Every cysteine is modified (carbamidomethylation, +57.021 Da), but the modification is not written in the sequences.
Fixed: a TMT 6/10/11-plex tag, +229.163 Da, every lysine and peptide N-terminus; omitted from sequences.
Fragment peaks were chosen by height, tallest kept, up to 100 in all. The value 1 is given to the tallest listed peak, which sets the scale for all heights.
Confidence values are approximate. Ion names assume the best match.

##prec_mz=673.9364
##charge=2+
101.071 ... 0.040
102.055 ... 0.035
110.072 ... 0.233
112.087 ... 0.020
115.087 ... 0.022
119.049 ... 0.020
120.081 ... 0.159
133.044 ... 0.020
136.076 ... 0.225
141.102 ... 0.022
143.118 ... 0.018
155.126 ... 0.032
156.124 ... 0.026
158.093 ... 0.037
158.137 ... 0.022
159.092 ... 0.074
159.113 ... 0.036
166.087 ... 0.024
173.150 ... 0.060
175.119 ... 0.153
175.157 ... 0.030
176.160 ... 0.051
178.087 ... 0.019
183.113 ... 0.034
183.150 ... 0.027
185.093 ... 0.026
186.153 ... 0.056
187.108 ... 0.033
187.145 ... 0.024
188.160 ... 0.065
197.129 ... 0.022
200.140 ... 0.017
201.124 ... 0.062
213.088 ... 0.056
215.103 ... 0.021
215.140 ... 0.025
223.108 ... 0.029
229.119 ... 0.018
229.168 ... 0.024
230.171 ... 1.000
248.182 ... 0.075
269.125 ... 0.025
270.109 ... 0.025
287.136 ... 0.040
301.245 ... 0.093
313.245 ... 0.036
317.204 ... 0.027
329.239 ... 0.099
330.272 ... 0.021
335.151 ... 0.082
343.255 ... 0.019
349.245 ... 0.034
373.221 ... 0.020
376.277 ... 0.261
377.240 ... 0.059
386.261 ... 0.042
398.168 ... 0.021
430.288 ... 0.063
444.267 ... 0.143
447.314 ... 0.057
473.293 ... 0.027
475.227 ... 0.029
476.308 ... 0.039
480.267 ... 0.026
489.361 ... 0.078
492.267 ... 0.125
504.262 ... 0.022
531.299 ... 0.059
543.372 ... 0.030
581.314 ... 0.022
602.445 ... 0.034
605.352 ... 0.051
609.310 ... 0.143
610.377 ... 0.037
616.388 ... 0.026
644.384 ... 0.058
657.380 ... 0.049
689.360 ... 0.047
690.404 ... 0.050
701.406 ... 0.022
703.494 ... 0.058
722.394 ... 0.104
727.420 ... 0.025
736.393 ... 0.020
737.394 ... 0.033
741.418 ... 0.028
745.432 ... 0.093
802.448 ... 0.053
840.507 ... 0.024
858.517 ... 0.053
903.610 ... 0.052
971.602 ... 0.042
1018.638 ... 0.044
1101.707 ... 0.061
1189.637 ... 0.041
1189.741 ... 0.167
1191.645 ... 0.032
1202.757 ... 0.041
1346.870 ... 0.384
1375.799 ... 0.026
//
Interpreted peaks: {"230.171": "tag ion", "301.245": "a1", "329.239": "b1", "376.277": "y1", "444.267": "b2", "489.361": "y2", "531.299": "b3", "602.445": "y3", "616.388": "a4", "644.384": "b4", "703.494": "y4", "727.420": "b5-18", "745.432": "b5", "840.507": "b6-18", "858.517": "b6", "903.610": "y6", "971.602": "b7", "1018.638": "y7", "1346.870": "precursor"}
Call: VDSLTLLK
Certainty: confident, 99%
Modifications: only the fixed ones; Precursor mass error: -0.3 ppm; Cleavages seen: 7 of 7; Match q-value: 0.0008; Protein match: Histone-lysine N-methyltransferase SETD2 (SETD2, Q9BYW2); Location: 892-899; Protein's organism: Homo sapiens

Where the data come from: Species sampled: Homo sapiens. The sample: strain: iPSC line with NKX2-1 GFP and SFTPC tdTomato reporters; material: iPSC-derived alveolar epithelial type 2 cells; genotype: doxycycline-inducible KRAS G12D in AAVS1; extract: whole proteome; tmt mix: doxycycline vs vehicle. Proteins were digested with trypsin. Spectrometer: Q Exactive HF-X. Processing: isotope clusters collapsed and converted to charge 1; other peaks left as measured.